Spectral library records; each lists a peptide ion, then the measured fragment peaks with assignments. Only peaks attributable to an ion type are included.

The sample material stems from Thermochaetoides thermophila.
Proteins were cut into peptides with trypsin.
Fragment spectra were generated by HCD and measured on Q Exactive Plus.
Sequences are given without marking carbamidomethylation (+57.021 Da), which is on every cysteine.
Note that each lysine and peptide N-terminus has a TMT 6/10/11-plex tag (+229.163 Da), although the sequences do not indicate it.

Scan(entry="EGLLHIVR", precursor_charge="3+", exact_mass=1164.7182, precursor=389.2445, Mz=np.array([110.07, 112.09, 158.09, 175.12, 185.16, 213.16, 223.16, 230.17, 251.15, 257.16, 262.67, 274.19, 319.21, 331.22, 350.22, 359.21, 364.23, 370.24, 387.27, 404.26, 416.23, 501.32, 507.30, 524.33, 529.32, 614.41, 637.41, 642.40, 779.46, 807.52]), intensity=np.array([88, 2, 4, 36, 7, 5, 18, 9, 17, 8, 38, 27, 1, 3, 3, 11, 2, 3, 71, 2, 70, 54, 6, 49, 100, 12, 8, 43, 2, 4]), label=["imm(H)", "imm(R-NH3)", "y(1)-NH3", "y(1)", "internal-IV-CO", "internal-IV", "internal-LH-CO", "tag ion", "internal-LH", "y(2)-NH3", "y(4)²⁺", "y(2)", "y(5)²⁺", "a(1)", "internal-HIV", "b(1)", "internal-LLH", "y(3)-NH3", "y(3)", "y(7)²⁺", "b(2)", "a(3)", "y(4)-NH3", "y(4)", "b(3)", "a(4)", "y(5)", "b(4)", "b(5)", "y(7)"])
Estimated confidence: confident, 99%

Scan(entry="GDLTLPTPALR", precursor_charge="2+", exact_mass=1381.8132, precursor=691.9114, Mz=np.array([158.09, 169.10, 175.12, 230.17, 271.18, 282.18, 287.19, 402.22, 439.26, 456.29, 515.30, 598.34, 616.35, 637.37, 654.39, 682.91, 701.44, 711.42, 729.43, 767.47, 826.49, 868.52, 899.54, 909.52, 927.53, 981.61, 1095.62, 1096.63, 1208.70]), intensity=np.array([8, 8, 48, 36, 12, 7, 8, 58, 34, 13, 19, 11, 50, 12, 40, 17, 14, 11, 100, 17, 7, 28, 9, 11, 45, 63, 16, 20, 13]), label=["y(1)-NH3", "internal-PA", "y(1)", "tag ion", "y(2)-NH3", "internal-PAL", "b(1)", "b(2)", "y(4)-NH3", "y(4)", "b(3)", "b(4)-H2O", "b(4)", "y(6)-NH3", "y(6)", "parent-H2O²⁺", "a(5)", "b(5)-H2O", "b(5)", "y(7)", "b(6)", "y(8)", "a(7)", "b(7)-H2O", "b(7)", "y(9)", "b(9)", "y(10)", "b(10)"])
Estimated confidence: confident, 99%

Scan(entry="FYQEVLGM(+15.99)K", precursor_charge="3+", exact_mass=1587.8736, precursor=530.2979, Mz=np.array([102.05, 120.08, 136.08, 230.16, 230.17, 258.67, 262.16, 290.67, 315.21, 347.21, 376.27, 377.24, 459.31, 512.31, 516.33, 523.31, 540.30, 580.33, 629.42, 640.36, 668.36, 693.42, 769.41, 780.38, 792.48, 797.40, 868.48, 896.47, 1009.56]), intensity=np.array([5, 3, 5, 4, 9, 8, 3, 3, 2, 3, 26, 9, 7, 2, 47, 9, 23, 47, 26, 3, 32, 21, 13, 2, 2, 100, 6, 34, 2]), label=["imm(E)", "imm(F)", "imm(Y)", "y(2)-CH4SO²⁺", "tag ion", "y(3)-CH4SO²⁺", "y(2)²⁺", "y(3)²⁺", "y(4)-CH4SO²⁺", "y(4)²⁺", "y(1)", "b(1)", "y(2)-CH4SO", "a(2)", "y(3)-CH4SO", "y(2)", "b(2)", "y(3)", "y(4)-CH4SO", "a(3)", "b(3)", "y(4)", "a(4)", "b(4)-NH3", "y(5)", "b(4)", "a(5)", "b(5)", "b(6)"])
Estimated confidence: confident, 99%

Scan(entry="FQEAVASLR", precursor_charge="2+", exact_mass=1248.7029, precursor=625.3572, Mz=np.array([112.09, 120.08, 158.09, 173.13, 175.12, 201.12, 230.17, 271.18, 288.20, 349.24, 358.21, 375.23, 377.24, 429.24, 446.27, 477.30, 505.30, 545.34, 606.35, 634.34, 677.38, 705.38, 745.42, 776.45, 804.45, 855.47, 856.46, 873.48, 875.48, 934.52, 944.50, 962.51, 1057.59]), intensity=np.array([7, 6, 18, 8, 100, 10, 86, 21, 9, 23, 18, 7, 40, 10, 12, 6, 24, 10, 11, 49, 6, 75, 21, 7, 55, 4, 5, 42, 42, 4, 19, 37, 9]), label=["imm(R-NH3)", "imm(F)", "y(1)-NH3", "internal-SL-CO", "y(1)", "internal-SL", "tag ion", "y(2)-NH3", "y(2)", "a(1)", "y(3)-NH3", "y(3)", "b(1)", "y(4)-NH3", "y(4)", "a(2)", "b(2)", "y(5)", "a(3)", "b(3)", "a(4)", "b(4)", "y(7)", "a(5)", "b(5)", "y(8)-H2O", "y(8)-NH3", "y(8)", "b(6)", "a(7)", "b(7)-H2O", "b(7)", "b(8)-H2O"])
Estimated confidence: confident, 99%

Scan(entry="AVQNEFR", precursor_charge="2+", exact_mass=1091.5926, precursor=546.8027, Mz=np.array([102.05, 112.09, 120.08, 158.09, 175.12, 230.17, 244.09, 273.21, 301.21, 305.16, 322.19, 372.28, 400.28, 451.23, 528.33, 537.80, 538.29, 565.27, 614.38, 642.38, 693.33, 743.43, 754.39, 771.42, 792.40, 890.49, 918.49]), intensity=np.array([4, 5, 19, 13, 45, 41, 4, 10, 26, 15, 92, 6, 29, 4, 32, 4, 13, 6, 4, 43, 12, 33, 5, 100, 24, 9, 15]), label=["imm(E)", "imm(R-NH3)", "imm(F)", "y(1)-NH3", "y(1)", "tag ion", "internal-NE", "a(1)", "b(1)", "y(2)-NH3", "y(2)", "a(2)", "b(2)", "y(3)", "b(3)", "parent-H2O²⁺", "parent-NH3²⁺", "y(4)", "a(4)", "b(4)", "y(5)", "a(5)", "b(5)-NH3", "b(5)", "y(6)", "a(6)", "b(6)"])
Estimated confidence: confident, 99%

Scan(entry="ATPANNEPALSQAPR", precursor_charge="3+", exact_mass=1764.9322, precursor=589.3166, Mz=np.array([102.05, 141.10, 169.10, 175.12, 216.10, 226.08, 229.09, 230.17, 244.09, 255.14, 272.17, 282.18, 301.21, 343.21, 374.26, 384.24, 402.25, 420.24, 471.27, 542.35, 558.30, 568.31, 570.34, 656.39, 671.38, 684.39, 742.42, 770.44, 781.40, 798.43, 821.47, 822.45, 839.47, 899.48, 910.45, 927.47, 968.51]), intensity=np.array([3, 6, 9, 4, 2, 4, 4, 7, 3, 4, 5, 2, 4, 4, 2, 3, 29, 10, 6, 5, 22, 2, 28, 4, 20, 35, 22, 2, 4, 13, 2, 3, 100, 6, 5, 17, 3]), label=["imm(E)", "internal-PA-CO", "internal-PA", "y(1)", "internal-SQ", "internal-NE-H2O", "internal-NN", "tag ion", "internal-NE", "y(2)-NH3", "y(2)", "internal-PAL", "b(1)", "y(3)", "a(2)", "b(2)-H2O", "b(2)", "y(8)²⁺", "y(4)", "a(4)", "y(5)", "internal-PALSQA", "b(4)", "a(5)", "y(6)", "b(5)", "y(7)", "a(6)", "b(6)-NH3", "b(6)", "y(8)-H2O", "y(8)-NH3", "y(8)", "a(7)", "b(7)-NH3", "b(7)", "y(9)"])
Estimated confidence: confident, 99%